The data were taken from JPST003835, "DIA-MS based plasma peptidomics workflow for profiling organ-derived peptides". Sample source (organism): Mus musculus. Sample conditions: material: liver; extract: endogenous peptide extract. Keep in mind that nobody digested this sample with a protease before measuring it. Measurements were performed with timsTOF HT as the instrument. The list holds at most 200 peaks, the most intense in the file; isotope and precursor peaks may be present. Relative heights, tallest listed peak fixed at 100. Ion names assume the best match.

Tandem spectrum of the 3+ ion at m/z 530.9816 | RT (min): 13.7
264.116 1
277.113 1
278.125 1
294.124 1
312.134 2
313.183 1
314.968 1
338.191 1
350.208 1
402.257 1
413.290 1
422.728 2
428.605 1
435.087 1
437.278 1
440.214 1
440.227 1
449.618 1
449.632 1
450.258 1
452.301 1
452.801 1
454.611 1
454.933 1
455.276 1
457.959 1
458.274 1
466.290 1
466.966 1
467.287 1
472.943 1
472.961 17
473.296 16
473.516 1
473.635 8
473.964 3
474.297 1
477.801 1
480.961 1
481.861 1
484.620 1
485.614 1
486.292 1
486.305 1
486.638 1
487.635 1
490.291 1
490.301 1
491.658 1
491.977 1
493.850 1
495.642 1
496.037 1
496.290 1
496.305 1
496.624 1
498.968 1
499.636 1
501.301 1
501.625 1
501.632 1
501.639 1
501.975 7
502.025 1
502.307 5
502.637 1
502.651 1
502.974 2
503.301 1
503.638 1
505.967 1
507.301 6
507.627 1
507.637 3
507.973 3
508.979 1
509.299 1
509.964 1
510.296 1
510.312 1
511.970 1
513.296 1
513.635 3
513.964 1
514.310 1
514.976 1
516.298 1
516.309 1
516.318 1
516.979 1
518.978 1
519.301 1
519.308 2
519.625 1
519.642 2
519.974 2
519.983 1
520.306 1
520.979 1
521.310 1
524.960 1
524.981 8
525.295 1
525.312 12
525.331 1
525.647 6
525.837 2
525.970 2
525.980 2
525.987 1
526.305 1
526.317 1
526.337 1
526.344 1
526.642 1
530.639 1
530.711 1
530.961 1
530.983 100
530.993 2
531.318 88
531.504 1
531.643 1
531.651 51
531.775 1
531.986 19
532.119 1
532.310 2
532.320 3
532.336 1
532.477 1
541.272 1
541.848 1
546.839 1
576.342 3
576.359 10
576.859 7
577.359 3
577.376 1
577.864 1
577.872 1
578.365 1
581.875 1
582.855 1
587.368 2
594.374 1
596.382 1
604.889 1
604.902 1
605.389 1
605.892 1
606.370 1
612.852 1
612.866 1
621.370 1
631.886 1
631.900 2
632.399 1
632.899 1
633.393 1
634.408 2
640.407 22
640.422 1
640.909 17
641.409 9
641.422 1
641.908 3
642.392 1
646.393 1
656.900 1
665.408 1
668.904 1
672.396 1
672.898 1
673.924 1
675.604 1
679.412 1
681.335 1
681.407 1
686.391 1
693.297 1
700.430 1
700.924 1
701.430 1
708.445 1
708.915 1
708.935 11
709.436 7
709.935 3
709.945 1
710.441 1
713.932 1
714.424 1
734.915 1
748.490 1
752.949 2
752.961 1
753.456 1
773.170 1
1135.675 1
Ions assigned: y3 350.21, y5 634.41, y7²⁺ 452.30, y8²⁺ 525.84, y9²⁺ 576.36, y10²⁺ 640.41, y11²⁺ 708.94, y11³⁺ 472.96, y12³⁺ 501.98, b3 312.13, b4 440.23, b5 541.27, b7²⁺ 422.73, b10²⁺ 621.37, y10-NH3²⁺ 631.89, y11-NH3²⁺ 700.43, b3-H2O 294.12, b10-NH3²⁺ 612.85, b11-NH3²⁺ 686.39, prec-H2O³⁺ 524.98, prec-NH3³⁺ 525.31, prec³⁺ 530.98, y7²⁺ 13C 452.80, y11³⁺ 13C 473.30, y11³⁺ 13C2 473.64, y12³⁺ 13C 502.31, y12³⁺ 13C2 502.64, prec-NH3³⁺ 13C 525.65, prec-NH3³⁺ 13C2 525.98, prec-NH3³⁺ 13C3 526.32, prec³⁺ 13C 531.32, prec³⁺ 13C2 531.65, prec³⁺ 13C3 531.99, y9²⁺ 13C 576.86, y9²⁺ 13C2 577.36, y9²⁺ 13C3 577.86, y10²⁺ 13C 640.91, y10²⁺ 13C2 641.41, y10²⁺ 13C3 641.91, y11²⁺ 13C 709.44, y11²⁺ 13C2 709.94, y11²⁺ 13C3 710.44
Potential peptides:
- SSHKTFRIKRFLA: 0.99
Modified residues: none; Chemical formula: C73H119N23O17; Precursor error: +4.7 ppm; Matched intensity: 76%; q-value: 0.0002; Protein match: Large ribosomal subunit protein eL39 (Rpl39, P62892); Taxon: Mus musculus; Observed mass: 1589.923 Da; Residues the ladder does not order: K9-R10, F11-A13